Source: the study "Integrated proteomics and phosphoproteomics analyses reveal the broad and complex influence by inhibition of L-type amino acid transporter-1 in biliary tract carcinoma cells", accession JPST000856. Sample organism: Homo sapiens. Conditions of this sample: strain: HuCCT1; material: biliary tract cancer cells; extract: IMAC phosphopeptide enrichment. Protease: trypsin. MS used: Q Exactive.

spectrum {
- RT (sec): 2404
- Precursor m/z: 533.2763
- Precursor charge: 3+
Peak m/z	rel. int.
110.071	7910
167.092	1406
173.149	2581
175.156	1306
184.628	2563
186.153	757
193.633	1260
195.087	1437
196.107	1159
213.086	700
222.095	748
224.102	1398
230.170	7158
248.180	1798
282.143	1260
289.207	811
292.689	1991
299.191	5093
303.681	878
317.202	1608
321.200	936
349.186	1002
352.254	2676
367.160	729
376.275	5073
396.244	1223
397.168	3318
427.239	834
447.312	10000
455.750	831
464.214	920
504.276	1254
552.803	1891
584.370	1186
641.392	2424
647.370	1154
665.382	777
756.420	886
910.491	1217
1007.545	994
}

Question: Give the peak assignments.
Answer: 110.071 -> imm H, 167.092 -> GH-CO internal, 195.087 -> GH internal, 213.086 -> PD internal, 230.170 -> intact tag, 292.689 -> y(3)++, 321.200 -> y(4)++, 349.186 -> PPPG internal, 367.160 -> PGPD internal, 376.275 -> y(1), 396.244 -> b(2)-H3PO4, 397.168 -> b(1), 427.239 -> y(6)++, 447.312 -> y(2), 455.750 -> y(7)++, 464.214 -> PPGPD internal, 504.276 -> y(8)++, 552.803 -> y(9)++, 584.370 -> y(3), 641.392 -> y(4), 647.370 -> b(5)-H3PO4, 756.420 -> y(5), 910.491 -> y(7), 1007.545 -> y(8)

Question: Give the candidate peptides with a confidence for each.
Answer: (+229.16)-S(+79.97)PPPGPDGHAK(+229.16) (99%)

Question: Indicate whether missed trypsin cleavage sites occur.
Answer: There are none.

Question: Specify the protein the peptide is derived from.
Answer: tRNA (guanine-N(7)-)-methyltransferase non-catalytic subunit WDR4 (WDR4, P57081), residues 391 to 401.